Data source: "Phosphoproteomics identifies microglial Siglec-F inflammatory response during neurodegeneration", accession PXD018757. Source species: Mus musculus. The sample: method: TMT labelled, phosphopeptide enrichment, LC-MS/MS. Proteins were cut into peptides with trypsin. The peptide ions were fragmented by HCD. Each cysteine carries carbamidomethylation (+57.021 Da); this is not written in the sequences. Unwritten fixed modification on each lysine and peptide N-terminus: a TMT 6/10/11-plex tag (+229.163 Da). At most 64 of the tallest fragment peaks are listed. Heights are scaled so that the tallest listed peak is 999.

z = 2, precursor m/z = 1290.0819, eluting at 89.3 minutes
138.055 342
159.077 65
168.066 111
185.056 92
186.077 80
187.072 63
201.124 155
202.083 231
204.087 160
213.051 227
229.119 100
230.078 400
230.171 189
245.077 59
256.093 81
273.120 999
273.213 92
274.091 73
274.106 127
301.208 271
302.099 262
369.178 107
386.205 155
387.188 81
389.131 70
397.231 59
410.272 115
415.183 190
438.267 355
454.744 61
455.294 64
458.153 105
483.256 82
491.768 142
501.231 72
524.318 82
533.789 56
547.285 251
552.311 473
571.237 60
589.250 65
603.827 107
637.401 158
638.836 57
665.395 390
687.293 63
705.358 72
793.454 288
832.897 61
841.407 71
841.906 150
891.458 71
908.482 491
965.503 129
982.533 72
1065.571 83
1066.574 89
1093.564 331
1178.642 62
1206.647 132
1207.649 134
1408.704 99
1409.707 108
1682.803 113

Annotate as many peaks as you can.
int. TG 159.077; int. GE 187.072; int. LS 201.124; y2-H3PO4 202.083; int. DL 229.119; whole tag 230.171; int. ED 245.077; int. DTG-H2O 256.093; y3-H3PO4 273.120; a1 273.213; int. DTG 274.106; b1 301.208; int. GED 302.099; y4-H3PO4 386.205; int. TGDL 387.188; int. DTGD 389.131; a2 410.272; int. DLGE 415.183; b2 438.267; y5-H3PO4 501.231; a3 524.318; b3 552.311; a4 637.401; b4 665.395; y7-H3PO4 687.293; b5 793.454; b14-NH3²⁺ 832.897; b14²⁺ 841.407; b6-NH3 891.458; b6 908.482; b7 965.503; a8 1065.571; a8 isotope 1066.574; b8 1093.564; b9 1206.647; b9 isotope 1207.649; b11 1408.704; b11 isotope 1409.707

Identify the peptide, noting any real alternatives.
AHNLQDGQLSDTGDLGEDIAS(ph)N (0.99)

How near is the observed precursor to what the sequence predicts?
The theoretical m/z is 1290.0766, which gives an error of +4.1 ppm.

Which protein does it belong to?
Kinesin-like protein KIF21A (Kif21a, Q9QXL2), residues 1651 to 1672.

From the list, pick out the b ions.
b1, b2, b3, b4, b5, b6, b7, b8, b9, b11 and b14.

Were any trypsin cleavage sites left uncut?
None present.